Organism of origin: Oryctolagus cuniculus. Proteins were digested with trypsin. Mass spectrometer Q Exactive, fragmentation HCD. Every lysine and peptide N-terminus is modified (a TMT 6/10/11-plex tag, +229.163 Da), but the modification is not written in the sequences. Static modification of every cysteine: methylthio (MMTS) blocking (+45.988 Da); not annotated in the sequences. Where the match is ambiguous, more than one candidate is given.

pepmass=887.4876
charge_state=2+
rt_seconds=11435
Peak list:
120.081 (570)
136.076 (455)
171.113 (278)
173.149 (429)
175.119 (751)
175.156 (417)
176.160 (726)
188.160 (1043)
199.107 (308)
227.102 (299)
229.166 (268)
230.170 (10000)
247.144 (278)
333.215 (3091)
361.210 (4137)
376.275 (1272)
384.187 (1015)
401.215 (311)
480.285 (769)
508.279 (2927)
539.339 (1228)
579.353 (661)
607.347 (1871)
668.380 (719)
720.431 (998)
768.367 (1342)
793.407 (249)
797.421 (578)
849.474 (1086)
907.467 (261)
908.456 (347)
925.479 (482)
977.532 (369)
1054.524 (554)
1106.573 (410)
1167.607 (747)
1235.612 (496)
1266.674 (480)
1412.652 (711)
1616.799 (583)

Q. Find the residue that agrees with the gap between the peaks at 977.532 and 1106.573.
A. The spacing comes out at 129.041. That corresponds to glutamate (E), residue mass 129.043.

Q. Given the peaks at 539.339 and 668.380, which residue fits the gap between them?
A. The spacing comes out at 129.041. That corresponds to glutamate (E), residue mass 129.043.

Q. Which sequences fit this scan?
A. MFVLEQEEYK (0.90)

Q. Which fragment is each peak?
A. 376.275 = y1, 539.339 = y2, 668.380 = y3, 797.421 = y4, 925.479 = y5, 1054.524 = y6, 1167.607 = y7, 1266.674 = y8, 361.210 = b1, 508.279 = b2, 607.347 = b3, 720.431 = b4, 849.474 = b5, 977.532 = b6, 1106.573 = b7, 1235.612 = b8, 907.467 = y5-H2O, 908.456 = y5-NH3, 333.215 = a1, 480.285 = a2, 579.353 = a3, 247.144 = int(FV), 120.081 = immonium F, 136.076 = immonium Y, 230.170 = whole tag